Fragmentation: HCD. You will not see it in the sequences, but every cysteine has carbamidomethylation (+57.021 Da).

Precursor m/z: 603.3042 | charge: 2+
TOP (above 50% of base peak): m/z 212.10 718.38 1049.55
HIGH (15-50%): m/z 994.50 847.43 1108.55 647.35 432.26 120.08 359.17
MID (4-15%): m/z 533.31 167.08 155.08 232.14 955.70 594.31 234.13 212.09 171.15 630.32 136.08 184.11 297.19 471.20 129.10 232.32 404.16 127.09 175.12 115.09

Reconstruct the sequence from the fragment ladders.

Charge 2+ and m/z 603.3042 put the neutral mass of the precursor at 1204.594 Da.

We read the y series from the C-terminus, starting from water plus a proton (19.018):
y1 175.12: +156.10 = R
y2 232.14: +57.02 = G
y4 432.26: +200.12 = a gap that may be L/I + S, or T + V (this step gives no order)
y5 533.31: +101.05 = T
y6 647.35: +114.04 = N
y7 718.38: +71.03 = A
y8 847.43: +129.05 = E
y9 994.50: +147.07 = F
y10 1108.55: +114.05 = N
Delta mass, final y ion to intact peptide (MH+): 97.05 = P

The b ladder begins at 1.007 (a proton) and is read from the N-terminus:
b2 212.10: +211.09 = a gap that may be N + P (this step gives no order)
b3 359.17: +147.07 = F

So far the sequence reads PNFEANT(200.12 Da)GR, with masses in place of the unread parts.

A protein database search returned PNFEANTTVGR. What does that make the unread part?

Gap 200.12 -> TV (200.116)
The whole peptide comes to 1204.584 Da, against 1204.594 measured.

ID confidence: confident
Peak assignments:
F immonium	120.08
y1	175.12
a2	184.11
b2	212.10
y2	232.14
b3	359.17
y4	432.26
b4-17	471.20
y5	533.31
p-18^2	594.31
y6-17	630.32
y6	647.35
y7	718.38
y8	847.43
y9	994.50
y10	1108.55